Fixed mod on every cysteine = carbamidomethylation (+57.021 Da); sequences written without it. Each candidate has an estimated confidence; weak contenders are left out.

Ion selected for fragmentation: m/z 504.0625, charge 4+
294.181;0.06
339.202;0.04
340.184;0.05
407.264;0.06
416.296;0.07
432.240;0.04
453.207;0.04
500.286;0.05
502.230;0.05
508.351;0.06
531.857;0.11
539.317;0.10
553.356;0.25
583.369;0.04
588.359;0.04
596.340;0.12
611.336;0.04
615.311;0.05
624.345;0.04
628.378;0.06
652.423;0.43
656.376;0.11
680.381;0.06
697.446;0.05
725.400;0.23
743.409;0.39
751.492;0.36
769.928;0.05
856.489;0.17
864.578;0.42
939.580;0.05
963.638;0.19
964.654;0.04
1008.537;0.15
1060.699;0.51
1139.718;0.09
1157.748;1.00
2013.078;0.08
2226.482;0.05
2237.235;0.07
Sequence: KLDLWSLPPVLVVHLKR [0.99]
Modified residues: none; Formula: C97H161N25O21; Calculated monoisotopic mass: 2012.2299 Da; Error: -4.5 ppm; Intensity explained: 78%; Source protein: Ubiquitin carboxyl-terminal hydrolase 15 (Usp15, Q8R5H1); Species: Mus musculus; Neutral mass: 2012.221 Da
Matched peaks:
294.181;0.06 internal PPV
339.202;0.04 b(3)-18
340.184;0.05 b(3)-17
407.264;0.06 internal LPPV
416.296;0.07 y(3)
432.240;0.04 ?
453.207;0.04 ?
500.286;0.05 internal LWSL
502.230;0.05 internal DLWS
508.351;0.06 internal PVLVV
531.857;0.11 ?
539.317;0.10 ?
553.356;0.25 y(4)
583.369;0.04 ?
588.359;0.04 ?
596.340;0.12 ?
611.336;0.04 ?
615.311;0.05 ?
624.345;0.04 ?
628.378;0.06 a(5)
652.423;0.43 y(5)
656.376;0.11 b(5)
680.381;0.06 ?
697.446;0.05 ?
725.400;0.23 b(6)-18
743.409;0.39 b(6)
751.492;0.36 y(6)
769.928;0.05 ?
856.489;0.17 b(7)
864.578;0.42 y(7)
939.580;0.05 ?
963.638;0.19 y(8)
964.654;0.04 ?
1008.537;0.15 ?
1060.699;0.51 y(9)
1139.718;0.09 ?
1157.748;1.00 y(10)
2013.078;0.08 ?
2226.482;0.05 ?
2237.235;0.07 ?

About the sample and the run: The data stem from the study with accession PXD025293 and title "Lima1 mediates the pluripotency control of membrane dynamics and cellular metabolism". Origin (species): Mus musculus. Recorded for this sample: treatment: proximity-dependent biotinylation of Lima1 interactors; extract: anti-biotin antibody enrichment of biotinylated peptides. The proteins underwent trypsin digestion. The mass spectrometer was timsTOF Pro. Peaks come from MaxQuant's processed lists, in which most multiply charged fragments are given as 1+.